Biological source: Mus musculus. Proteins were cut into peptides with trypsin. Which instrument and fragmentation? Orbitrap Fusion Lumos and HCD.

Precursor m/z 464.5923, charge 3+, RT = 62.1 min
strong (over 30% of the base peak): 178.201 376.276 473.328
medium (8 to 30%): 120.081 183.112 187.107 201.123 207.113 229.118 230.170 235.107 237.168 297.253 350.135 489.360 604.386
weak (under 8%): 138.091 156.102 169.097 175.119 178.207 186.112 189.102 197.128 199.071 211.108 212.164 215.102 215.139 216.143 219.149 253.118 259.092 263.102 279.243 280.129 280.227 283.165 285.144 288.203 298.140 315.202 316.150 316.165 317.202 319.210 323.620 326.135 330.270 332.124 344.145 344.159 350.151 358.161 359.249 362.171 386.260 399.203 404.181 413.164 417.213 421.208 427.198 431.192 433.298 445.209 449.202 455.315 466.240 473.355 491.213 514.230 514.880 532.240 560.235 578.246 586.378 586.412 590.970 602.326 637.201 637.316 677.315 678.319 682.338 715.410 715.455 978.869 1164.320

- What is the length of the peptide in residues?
  Residue count: 10.

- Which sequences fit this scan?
  * EVSFDVELPK[+229.1629] (high)

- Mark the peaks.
  F immonium at 120.08 | internal-VS-H2O at 169.10 | internal-VS at 187.11 | a2 at 201.12 | internal-SF-CO at 207.11 | b2-H2O at 211.11 | internal-DV at 215.10 | b2 at 229.12 | tag ion at 230.17 | internal-SF at 235.11 | y2^2 at 237.17 | internal-FD at 263.10 | b3-H2O at 298.14 | b3 at 316.15 | internal-DVE-H2O at 326.14 | internal-SFD-H2O at 332.12 | internal-DVE at 344.15 | internal-SFD at 350.14 | y1-NH3 at 359.25 | internal-FDV at 362.17 | y1 at 376.28 | b4-H2O at 445.21 | internal-VSFD at 449.20 | y2-H2O at 455.32 | y2 at 473.33 | internal-FDVE at 491.21 | b5-H2O at 560.24 | b5 at 578.25 | y3 at 586.41 | b6 at 677.32 | y4 at 715.46

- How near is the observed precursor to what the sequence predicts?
  Computed m/z 464.5922, giving +0.3 ppm error.

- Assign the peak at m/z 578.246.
  m/z 578.246 is identified as b5, representing the first 5 residues (EVSFD), charge 1+.